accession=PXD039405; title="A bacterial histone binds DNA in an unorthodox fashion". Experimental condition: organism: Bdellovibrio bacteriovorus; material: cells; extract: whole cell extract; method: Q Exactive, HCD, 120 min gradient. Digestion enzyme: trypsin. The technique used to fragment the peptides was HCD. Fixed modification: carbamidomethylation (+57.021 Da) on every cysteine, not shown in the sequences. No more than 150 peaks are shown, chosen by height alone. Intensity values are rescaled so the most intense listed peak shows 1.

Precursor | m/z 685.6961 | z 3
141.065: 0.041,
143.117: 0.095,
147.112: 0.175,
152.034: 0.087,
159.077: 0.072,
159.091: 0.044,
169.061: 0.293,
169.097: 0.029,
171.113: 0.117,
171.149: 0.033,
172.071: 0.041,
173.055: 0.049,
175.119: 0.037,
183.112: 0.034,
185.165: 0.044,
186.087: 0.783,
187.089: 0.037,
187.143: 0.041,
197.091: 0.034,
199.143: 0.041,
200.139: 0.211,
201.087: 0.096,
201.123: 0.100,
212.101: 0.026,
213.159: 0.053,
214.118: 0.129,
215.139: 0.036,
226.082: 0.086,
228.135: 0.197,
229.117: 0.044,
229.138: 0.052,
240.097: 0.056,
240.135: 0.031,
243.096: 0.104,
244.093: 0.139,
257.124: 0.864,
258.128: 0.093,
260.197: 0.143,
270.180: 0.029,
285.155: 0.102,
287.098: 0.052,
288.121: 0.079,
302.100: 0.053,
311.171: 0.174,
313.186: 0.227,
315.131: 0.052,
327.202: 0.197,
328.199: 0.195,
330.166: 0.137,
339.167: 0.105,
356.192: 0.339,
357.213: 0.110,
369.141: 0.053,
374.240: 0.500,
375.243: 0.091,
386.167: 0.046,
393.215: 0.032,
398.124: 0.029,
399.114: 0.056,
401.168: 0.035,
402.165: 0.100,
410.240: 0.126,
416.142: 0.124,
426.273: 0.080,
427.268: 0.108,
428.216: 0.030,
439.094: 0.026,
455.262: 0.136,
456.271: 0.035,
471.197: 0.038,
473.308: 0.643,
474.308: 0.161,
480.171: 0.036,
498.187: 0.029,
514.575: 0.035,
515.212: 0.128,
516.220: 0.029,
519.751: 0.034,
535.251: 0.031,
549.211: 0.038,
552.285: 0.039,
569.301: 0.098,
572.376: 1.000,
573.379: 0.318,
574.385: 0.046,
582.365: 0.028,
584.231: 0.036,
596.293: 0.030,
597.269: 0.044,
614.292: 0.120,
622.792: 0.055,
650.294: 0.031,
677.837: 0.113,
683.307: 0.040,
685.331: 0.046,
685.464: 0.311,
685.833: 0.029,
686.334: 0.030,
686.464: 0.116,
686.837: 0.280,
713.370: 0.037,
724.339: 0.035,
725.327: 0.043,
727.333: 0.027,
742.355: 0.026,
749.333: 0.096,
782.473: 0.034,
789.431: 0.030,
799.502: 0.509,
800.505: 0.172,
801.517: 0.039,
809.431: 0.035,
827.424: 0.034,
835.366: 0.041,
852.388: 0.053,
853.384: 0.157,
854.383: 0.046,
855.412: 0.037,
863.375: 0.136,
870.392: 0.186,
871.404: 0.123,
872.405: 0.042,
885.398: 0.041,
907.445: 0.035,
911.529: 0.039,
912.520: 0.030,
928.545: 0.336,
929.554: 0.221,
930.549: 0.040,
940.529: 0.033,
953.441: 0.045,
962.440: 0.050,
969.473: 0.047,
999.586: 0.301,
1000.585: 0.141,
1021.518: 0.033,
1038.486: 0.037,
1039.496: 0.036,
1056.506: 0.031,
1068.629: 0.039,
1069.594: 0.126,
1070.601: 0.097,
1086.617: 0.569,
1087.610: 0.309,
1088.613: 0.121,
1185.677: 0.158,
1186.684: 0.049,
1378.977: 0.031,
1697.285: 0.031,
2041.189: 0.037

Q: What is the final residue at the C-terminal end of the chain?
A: That is lysine (K).

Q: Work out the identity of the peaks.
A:
ion	m/z
y1 +K	147.112
y2 +L	260.197
y3 +N	374.240
y4 +V	473.308
y5 +V	572.376
y7 +NI	799.502
y8 +E	928.545
y9 +A	999.586
y10 +S	1086.617
y11 +V	1185.677
b2 +GQ	186.087
b3 +A	257.124
b4 +V	356.192
b5 +V	455.262
b6 +N	569.301
b9 +GDE	870.392
y3-NH3	357.213
y7-NH3	782.473
y10-NH3	1069.594
b2-NH3	169.061
b3-NH3	240.097
b4-NH3	339.167
b9-H2O	852.388
b11-H2O	1038.486
a4	328.199
a5	427.268
int(SA-H2O)	141.065
int(AV-CO)	143.117
int(SA)	159.077
int(AV)	171.113
int(VV-CO)	171.149
int(NG)	172.071
int(GD)	173.055
int(IV-CO)	185.165
int(VV)	199.143
int(NI-CO)	200.139
int(AE)	201.087
int(EV-CO)	201.123
int(IV)	213.159
int(VN)	214.118
int(EN-H2O)	226.082
int(NI)	228.135
int(EV)	229.117
int(EN)	244.093
int(AVV)	270.180
int(NGD)	287.098
int(SAE)	288.121
int(GDE)	302.100
int(VVN)	313.186
int(AEN)	315.131
int(NIV)	327.202
int(VNGD)	386.167
int(GDEV)	401.168
int(NGDE)	416.142
int(NIVV)	426.273
int(AENI)	428.216
b2 13C	187.089
int(NI) 13C	229.138
b3 13C	258.128
y3 13C	375.243
y4 13C	474.308
y5 13C	573.379
y5 13C2	574.385
y7 13C	800.505
y8 13C	929.554
y8 13C2	930.549
y9 13C	1000.585
b11-H2O 13C	1039.496
y10-NH3 13C	1070.601
y11 13C	1186.684

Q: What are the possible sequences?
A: GQAVVNGDEVSAENIVVNLK (very high)